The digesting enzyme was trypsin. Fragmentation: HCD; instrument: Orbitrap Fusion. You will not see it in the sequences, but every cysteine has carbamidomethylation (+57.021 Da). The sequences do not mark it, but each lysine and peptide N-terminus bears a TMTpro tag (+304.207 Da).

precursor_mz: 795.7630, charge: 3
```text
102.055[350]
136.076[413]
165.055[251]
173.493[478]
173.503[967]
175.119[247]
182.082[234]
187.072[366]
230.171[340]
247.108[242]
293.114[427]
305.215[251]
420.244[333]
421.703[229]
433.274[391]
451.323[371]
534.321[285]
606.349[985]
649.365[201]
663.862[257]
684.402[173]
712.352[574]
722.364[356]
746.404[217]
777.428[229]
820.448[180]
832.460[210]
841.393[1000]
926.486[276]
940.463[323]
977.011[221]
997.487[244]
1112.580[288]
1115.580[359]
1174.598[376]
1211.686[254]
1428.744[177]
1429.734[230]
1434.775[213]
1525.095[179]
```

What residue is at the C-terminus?
R, arginine.

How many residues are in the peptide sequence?
15 residues in total.

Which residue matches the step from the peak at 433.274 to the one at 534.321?
Spacing 101.047 -> threonine (T), residue mass 101.048.

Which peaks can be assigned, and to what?
y1 = 175.119; y5 = 722.364; y7 = 1211.686; y7(2+) = 606.349; y8(2+) = 663.862; y11(2+) = 820.448; y13(2+) = 926.486; y14(2+) = 977.011; b1 = 433.274; b2 = 534.321; b4 = 746.404; b8 = 1174.598; b10(2+) = 832.460; imm E = 102.055; imm Y = 136.076; cleaved tag = 305.215

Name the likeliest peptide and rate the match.
QTPDLAEN[Deamidated]GKPWTYR (99%)

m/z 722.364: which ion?
The ion y5 gives the peak at m/z 722.364; it corresponds to the last 5 residues (PWTYR), charge 1+.

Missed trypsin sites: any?
No site was missed.

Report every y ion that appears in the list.
y1, y5, y7, y8, y11, y13 and y14.

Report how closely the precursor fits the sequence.
The calculated m/z comes out at 795.7613, for an error of +2.1 ppm.